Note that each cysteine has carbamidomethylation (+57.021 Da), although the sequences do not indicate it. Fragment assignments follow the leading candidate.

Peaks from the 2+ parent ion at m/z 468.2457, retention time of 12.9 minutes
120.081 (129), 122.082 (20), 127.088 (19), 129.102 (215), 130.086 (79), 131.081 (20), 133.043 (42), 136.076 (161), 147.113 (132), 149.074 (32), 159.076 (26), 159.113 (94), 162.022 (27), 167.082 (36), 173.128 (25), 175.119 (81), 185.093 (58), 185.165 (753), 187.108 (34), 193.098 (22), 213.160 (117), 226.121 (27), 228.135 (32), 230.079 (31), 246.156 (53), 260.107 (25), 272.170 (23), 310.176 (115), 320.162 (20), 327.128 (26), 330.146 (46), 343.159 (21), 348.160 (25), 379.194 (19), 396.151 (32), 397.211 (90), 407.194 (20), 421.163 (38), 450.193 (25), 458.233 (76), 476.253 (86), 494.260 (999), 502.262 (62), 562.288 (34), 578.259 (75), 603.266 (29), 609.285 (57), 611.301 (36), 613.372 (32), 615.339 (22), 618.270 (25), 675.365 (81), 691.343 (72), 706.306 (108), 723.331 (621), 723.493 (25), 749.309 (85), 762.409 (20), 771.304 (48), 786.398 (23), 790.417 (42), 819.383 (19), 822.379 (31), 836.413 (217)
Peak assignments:
- y1-H2O, 129.102
- y1-NH3, 130.086
- imm(Y), 136.076
- y1, 147.113
- internal-PS-H2O, 167.082
- internal-PS, 185.093
- a2, 185.165
- b2, 213.160
- internal-IN, 228.135
- internal-ND, 230.079
- y2, 310.176
- internal-NDP, 327.128
- internal-IND, 343.159
- y3-H2O, 379.194
- y3, 397.211
- y4-H2O, 476.253
- y4, 494.260
- y5, 609.285
- y6-NH3, 706.306
- y6, 723.331
- y7-NH3, 819.383
- y7, 836.413
ID: VINDPSYK
Estimated confidence: very high, 99%
Modifications: none; Chemical formula: C42H66N10O14; Explained intensity: 70%; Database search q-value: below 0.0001; Measured neutral mass: 934.477 Da; Order taken from the database: none

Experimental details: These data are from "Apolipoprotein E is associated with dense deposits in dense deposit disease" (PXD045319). Biological source: Homo sapiens. The sample: material: laser-microdissected glomeruli (FFPE kidney biopsy). Digestion: trypsin.